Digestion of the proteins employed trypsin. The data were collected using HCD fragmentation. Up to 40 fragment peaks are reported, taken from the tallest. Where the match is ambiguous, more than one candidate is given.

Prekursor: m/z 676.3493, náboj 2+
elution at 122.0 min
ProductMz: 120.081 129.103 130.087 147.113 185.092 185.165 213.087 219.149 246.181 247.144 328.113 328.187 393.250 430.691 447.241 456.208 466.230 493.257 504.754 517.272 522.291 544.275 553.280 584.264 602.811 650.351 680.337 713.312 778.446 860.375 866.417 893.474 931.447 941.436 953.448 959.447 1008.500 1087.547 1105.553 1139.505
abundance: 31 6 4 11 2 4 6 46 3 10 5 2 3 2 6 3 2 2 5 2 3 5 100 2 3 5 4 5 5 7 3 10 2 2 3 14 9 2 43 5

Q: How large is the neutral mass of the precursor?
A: By the relation M = (m/z − 1.00728) × 2, M is 1350.684 Da.

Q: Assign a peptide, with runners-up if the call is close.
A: FVPDDKQEFVK
Assignment confidence: 99%
Other possibilities: none

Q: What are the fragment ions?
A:
147.113,y1+ +K
246.181,y2+ +V
393.250,y3+ +F
522.291,y4+ +E
650.351,y5+ +Q
778.446,y6+ +K
893.474,y7+ +D
447.241,y7++
1008.500,y8+ +D
504.754,y8++
1105.553,y9+ +P
553.280,y9++
602.811,y10++ +V
247.144,b2+ +FV
959.447,b8+
129.103,y1-H2O+
130.087,y1-NH3+
1087.547,y9-H2O+
544.275,y9-H2O++
941.436,b8-H2O+
219.149,a2+
931.447,a8+
185.092,internal PD-CO
213.087,internal PD
328.113,internal PDD
456.208,internal PDDK
584.264,internal PDDKQ
713.312,internal PDDKQE
120.081,immonium F